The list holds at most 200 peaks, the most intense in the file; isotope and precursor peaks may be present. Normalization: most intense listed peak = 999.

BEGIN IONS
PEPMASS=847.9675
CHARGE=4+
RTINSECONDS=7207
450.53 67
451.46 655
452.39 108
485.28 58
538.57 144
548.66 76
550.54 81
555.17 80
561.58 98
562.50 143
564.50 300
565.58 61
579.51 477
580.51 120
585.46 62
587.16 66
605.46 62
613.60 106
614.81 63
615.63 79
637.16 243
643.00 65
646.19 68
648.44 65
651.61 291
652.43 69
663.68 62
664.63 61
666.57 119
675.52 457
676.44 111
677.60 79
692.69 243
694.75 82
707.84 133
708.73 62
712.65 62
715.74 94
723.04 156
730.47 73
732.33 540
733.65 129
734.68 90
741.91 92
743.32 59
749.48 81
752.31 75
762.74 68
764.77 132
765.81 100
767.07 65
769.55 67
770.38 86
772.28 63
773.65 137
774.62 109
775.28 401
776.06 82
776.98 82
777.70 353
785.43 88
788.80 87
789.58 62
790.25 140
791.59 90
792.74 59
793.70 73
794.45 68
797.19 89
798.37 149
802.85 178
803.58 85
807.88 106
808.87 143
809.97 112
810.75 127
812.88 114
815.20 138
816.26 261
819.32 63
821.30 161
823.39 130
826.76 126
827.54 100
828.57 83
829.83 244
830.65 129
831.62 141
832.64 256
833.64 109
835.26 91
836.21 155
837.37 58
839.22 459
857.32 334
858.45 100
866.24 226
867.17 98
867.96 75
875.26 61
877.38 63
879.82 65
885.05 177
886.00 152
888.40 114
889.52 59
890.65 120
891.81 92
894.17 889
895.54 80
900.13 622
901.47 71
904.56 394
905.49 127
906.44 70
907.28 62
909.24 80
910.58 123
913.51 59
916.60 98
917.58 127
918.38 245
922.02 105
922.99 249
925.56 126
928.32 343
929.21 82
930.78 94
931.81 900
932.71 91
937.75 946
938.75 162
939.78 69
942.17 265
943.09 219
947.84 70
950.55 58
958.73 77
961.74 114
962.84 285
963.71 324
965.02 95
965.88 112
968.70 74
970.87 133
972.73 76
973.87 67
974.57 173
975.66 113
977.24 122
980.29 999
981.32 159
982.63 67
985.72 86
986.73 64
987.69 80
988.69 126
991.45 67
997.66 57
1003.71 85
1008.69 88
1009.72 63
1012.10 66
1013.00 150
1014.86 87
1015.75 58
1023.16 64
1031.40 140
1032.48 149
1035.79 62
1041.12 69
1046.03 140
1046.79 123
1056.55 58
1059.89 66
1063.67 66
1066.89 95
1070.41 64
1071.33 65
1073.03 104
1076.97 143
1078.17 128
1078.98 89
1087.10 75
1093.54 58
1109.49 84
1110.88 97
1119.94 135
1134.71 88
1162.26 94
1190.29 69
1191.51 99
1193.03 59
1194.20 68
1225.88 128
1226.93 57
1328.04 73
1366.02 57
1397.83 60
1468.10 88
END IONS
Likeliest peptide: [+304.2071]-ASSLSEELK[+304.2071]HFADGLETDGTLQK[+304.2071], probability 0.98
Mods: a TMTpro tag on the N-terminus, a TMTpro tag on K9 and a TMTpro tag on K23
Formula: C130[13C]21H245N31[15N]6O49
Backbone bonds with an ion: 6 of 22
Source protein: Kinetochore-associated protein DSN1 homolog (DSN1, Q9H410)
Protein positions: 168-190
Measured neutral mass: 3387.841 Da
Annotation:
  980.29 b22+++
  937.75 b21+++
  451.46 y1
  900.13 b20+++
  732.33 b15+++ or b5-H2O
  579.51 y2
  675.52 b13+++ or y3-NH3
  775.28 b16+++
  777.70 b9++
  580.51 y2 M+1
  452.39 y1 M+1
  1162.26 b16++
  1134.71 y15++

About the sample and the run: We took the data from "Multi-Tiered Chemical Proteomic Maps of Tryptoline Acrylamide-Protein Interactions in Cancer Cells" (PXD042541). Sample from Homo sapiens. Sample details: strain: Ramos; material: cells. The digest was prepared with trypsin. Fragmentation = CID. Low-resolution MS/MS; allow 0.5 m/z on fragment masses.